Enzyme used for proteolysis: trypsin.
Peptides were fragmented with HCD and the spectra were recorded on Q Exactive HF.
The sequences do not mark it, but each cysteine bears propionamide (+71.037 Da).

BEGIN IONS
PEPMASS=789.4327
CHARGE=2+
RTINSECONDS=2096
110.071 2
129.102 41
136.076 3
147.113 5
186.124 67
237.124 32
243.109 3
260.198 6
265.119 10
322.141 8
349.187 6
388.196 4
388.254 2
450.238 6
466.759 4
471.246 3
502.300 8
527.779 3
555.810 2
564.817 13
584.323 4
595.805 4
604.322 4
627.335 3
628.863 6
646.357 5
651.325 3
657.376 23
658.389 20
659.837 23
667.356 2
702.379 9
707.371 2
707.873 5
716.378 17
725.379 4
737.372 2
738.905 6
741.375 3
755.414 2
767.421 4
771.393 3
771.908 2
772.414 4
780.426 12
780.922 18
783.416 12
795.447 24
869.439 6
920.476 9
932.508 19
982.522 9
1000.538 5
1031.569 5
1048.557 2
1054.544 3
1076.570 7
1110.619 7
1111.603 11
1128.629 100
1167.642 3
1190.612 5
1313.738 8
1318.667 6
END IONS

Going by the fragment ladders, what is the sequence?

Precursor record: m/z 789.4327 | charge 2+ | neutral mass 1576.851 Da.

y-ion ladder, read starting at the C-terminus, from H2O plus a proton (19.018):
y1 147.113: +128.095 = K
y2 260.198: +113.085 = L/I
y3 388.254: +128.056 = Q
y4 502.300: +114.046 = N
y? 658.389: +156.089 = possibly R, or G + V
y? 795.447: +137.058 = H
y? 932.508: +137.061 = H
y? 1031.569: +99.061 = V
y? 1128.629: +97.060 = P
y? 1313.738: +185.109 = possibly G + K
Going from the last y ion to the whole peptide (MH+): 264.12 = possibly T + Y

b series, N-terminal residue first, counted from a proton (1.007):
b2 265.119: +264.112 = possibly T + Y
b3 322.141: +57.022 = G
b4 450.238: +128.097 = K
b6 646.357: +196.119 = possibly P + V
b7 783.416: +137.059 = H
b8 920.476: +137.060 = H
b? 1076.570: +156.094 = possibly R, or G + V
b? 1190.612: +114.042 = N
b? 1318.667: +128.055 = Q
From the final b ion to the whole peptide (MH+ minus water): 241.18 = possibly K + L/I

Reading, N- to C-terminus: {264.112}GKPVHH{156.094}NQLK (unresolved stretches are given as masses). Any L could be I.

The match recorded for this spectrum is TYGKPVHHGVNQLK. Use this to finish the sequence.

TY weighs 264.111, for the gap of 264.112.
GV weighs 156.090, for the gap of 156.094.
Peptide mass: 1576.847 Da (calculated).

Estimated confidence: 0.99
Ions assigned:
m/z 110.071: imm H
m/z 129.102: y1-18
m/z 136.076: imm Y
m/z 147.113: y1
m/z 186.124: int(GK)
m/z 237.124: a2
m/z 243.109: int(NQ)
m/z 260.198: y2
m/z 265.119: b2
m/z 322.141: b3
m/z 349.187: int(YGK)
m/z 388.254: y3
m/z 450.238: b4
m/z 466.759: y8(2+)
m/z 471.246: int(PVHH)
m/z 502.300: y4
m/z 564.817: y10(2+)
m/z 595.805: b11(2+)
m/z 627.335: int(PVHHGV)
m/z 628.863: y11(2+)
m/z 646.357: b6
m/z 651.325: b12-17(2+)
m/z 657.376: y12(2+)
m/z 658.389: y6
m/z 659.837: b12(2+)
m/z 707.371: b13-18(2+)
m/z 707.873: b13-17(2+)
m/z 716.378: b13(2+)
m/z 738.905: y13(2+)
m/z 780.426: precursor-18(2+)
m/z 780.922: precursor-17(2+)
m/z 783.416: b7
m/z 795.447: y7
m/z 920.476: b8
m/z 932.508: y8
m/z 1031.569: y9
m/z 1076.570: b10
m/z 1111.603: y10-17
m/z 1128.629: y10
m/z 1190.612: b11
m/z 1313.738: y12
m/z 1318.667: b12